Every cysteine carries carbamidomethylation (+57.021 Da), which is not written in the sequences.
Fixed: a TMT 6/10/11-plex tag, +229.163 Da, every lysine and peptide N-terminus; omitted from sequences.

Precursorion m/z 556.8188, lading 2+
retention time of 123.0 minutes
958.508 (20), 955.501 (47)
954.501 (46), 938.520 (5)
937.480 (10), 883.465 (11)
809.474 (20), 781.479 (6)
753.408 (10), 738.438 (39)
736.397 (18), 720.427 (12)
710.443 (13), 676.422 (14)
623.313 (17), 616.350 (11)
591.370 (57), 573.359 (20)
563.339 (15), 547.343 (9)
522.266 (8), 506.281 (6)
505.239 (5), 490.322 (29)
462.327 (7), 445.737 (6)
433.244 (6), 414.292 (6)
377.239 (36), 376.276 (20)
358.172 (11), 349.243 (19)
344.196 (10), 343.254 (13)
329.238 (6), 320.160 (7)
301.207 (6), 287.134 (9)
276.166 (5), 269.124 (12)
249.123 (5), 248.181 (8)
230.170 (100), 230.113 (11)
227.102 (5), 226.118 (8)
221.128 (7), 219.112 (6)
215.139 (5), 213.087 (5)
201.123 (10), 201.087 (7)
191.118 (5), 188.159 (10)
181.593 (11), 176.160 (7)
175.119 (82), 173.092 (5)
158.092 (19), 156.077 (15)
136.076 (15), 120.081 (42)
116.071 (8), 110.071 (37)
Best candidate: FLTFAER
Reliability: 99%
Runners-up: -
Formula: C50[13C]4H82N11[15N]O13
Theoretical neutral mass: 1111.6229 Da
Precursor error: +0.1 ppm
Cleavages seen: 6 of 6
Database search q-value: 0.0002
Measured neutral mass: 1111.623 Da
Order taken from the database: none
Fragment ions:
ion	m/z
intact tag	230.170
y(1)	175.119
b(3)	591.370
F immonium	120.081
b(4)	738.438
b(1)	377.239
b(2)	490.322
b(5)	809.474
b(3)-H2O	573.359
a(1)	349.243
y(1)-NH3	158.092
y(6)	736.397
y(5)	623.313
a(4)	710.443
b(4)-H2O	720.427
y(3)-NH3	358.172
y(2)-NH3	287.134
y(4)	522.266
internal TF-CO	221.128
a(2)	462.327
internal TFA	320.160
internal AE	201.087
internal LTFA	433.244
internal FA	219.112
a(5)	781.479
y(4)-NH3	505.239
internal TF	249.123
internal LT	215.139
b(6)	938.520
internal FA-CO	191.118
internal AE-CO	173.092

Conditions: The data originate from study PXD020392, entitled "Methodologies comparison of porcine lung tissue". The material is from Sus scrofa domesticus. Sample conditions: material: lung tissue; tmt mix: control and hydrogen sulfide inhalation lung samples; fraction: fraction 4. The peptides result from digestion with trypsin. The instrument was Orbitrap Fusion Lumos, and the fragmentation method was HCD.